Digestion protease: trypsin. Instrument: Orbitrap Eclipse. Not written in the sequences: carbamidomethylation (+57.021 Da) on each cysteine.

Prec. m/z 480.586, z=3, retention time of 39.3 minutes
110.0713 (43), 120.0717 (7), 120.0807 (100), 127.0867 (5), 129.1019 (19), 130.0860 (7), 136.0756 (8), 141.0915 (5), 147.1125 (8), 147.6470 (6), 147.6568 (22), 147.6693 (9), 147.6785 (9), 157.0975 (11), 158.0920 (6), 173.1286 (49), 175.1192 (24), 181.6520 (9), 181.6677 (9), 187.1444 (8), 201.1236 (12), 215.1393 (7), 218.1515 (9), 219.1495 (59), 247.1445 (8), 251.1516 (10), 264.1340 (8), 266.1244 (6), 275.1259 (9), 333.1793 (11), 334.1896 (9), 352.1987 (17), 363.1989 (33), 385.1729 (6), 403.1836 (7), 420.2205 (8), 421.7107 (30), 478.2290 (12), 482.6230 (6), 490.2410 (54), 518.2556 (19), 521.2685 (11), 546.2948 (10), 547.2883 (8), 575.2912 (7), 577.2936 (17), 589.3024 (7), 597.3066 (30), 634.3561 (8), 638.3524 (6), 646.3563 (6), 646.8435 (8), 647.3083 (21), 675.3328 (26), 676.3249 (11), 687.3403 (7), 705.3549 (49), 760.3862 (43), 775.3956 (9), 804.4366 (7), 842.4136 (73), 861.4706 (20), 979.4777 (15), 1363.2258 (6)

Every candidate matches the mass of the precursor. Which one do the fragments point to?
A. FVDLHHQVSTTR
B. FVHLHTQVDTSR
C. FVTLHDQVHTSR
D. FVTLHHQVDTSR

Chosen: D (FVTLHHQVDTSR). Matched ions (b and y): 4 for A, 9 for B, 9 for C and 12 for D.

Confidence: 0.99
Explained peaks: immonium F = 120.0807; y7 = 842.4136; a2 = 219.1495; y8(2+) = 490.2410; internal VT-CO = 173.1286; y6 = 705.3549; immonium H = 110.0713; y3 = 363.1989; y10(2+) = 597.3066; y7(2+) = 421.7107; y1 = 175.1192; internal TLH = 352.1987; y5 = 577.2936; y8 = 979.4777; internal VT = 201.1236; y4 = 478.2290; internal LH = 251.1516; internal TLH-H2O = 334.1896; internal HH = 275.1259; internal TL-CO = 187.1444; y11(2+) = 646.8435; b2 = 247.1445; internal TL = 215.1393; y6-H2O = 687.3403; internal HHQ = 403.1836; y1-NH3 = 158.0920; internal HQ = 266.1244